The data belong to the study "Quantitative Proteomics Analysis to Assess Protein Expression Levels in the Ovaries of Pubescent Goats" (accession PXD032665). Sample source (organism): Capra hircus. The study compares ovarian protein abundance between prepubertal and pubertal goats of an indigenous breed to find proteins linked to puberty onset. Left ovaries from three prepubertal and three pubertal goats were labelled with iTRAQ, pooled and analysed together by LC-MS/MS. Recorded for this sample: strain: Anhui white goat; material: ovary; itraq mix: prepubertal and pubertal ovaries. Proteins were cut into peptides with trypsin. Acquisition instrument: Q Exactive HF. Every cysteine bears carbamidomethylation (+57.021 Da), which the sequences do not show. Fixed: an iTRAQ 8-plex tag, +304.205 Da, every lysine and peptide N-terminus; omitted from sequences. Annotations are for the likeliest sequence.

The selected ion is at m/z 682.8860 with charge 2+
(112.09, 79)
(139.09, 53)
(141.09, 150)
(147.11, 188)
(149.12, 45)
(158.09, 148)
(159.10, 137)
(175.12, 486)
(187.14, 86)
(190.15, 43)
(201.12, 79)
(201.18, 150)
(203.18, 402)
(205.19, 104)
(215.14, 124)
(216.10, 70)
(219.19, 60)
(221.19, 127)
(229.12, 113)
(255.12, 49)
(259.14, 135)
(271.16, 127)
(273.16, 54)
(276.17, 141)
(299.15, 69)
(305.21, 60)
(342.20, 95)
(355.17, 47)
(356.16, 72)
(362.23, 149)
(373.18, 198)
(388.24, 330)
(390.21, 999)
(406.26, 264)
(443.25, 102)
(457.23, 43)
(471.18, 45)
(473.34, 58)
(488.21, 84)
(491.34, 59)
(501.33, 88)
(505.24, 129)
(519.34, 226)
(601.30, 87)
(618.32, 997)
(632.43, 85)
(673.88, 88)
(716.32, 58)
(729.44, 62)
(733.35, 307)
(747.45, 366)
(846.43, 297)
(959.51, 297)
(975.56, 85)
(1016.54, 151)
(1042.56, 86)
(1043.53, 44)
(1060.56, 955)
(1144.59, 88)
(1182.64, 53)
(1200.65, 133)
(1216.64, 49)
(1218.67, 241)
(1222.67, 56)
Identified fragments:
mz,ion
112.09,Imm-R-NH3
158.09,y1-NH3
175.12,y1
201.12,int LD-CO
216.10,int NT
229.12,int LD
259.14,y2-NH3
276.17,y2
342.20,int LLD
373.18,y3-NH3
390.21,y3
457.23,int LDID
488.21,y4-NH3
501.33,b2-H2O
505.24,y4
519.34,b2
618.32,y5
632.43,b3
673.88,p-H2O^2+
716.32,y6-NH3
729.44,b4-H2O
733.35,y6
747.45,b4
846.43,y7
959.51,y8
975.56,b6
Possible sequences:
#1 TLLDIDNTR - 0.99
PTMs: only the fixed ones; Monoisotopic mass: 1363.7614 Da; Error: -2.9 ppm; Share of listed intensity explained: 53%; Backbone bonds with an ion: 8 of 8; Protein match: Keratin, type I cytoskeletal 9 (KRT9, P35527); Organism: Homo sapiens; Precursor neutral mass: 1363.757 Da; Residues whose order the peaks leave open: none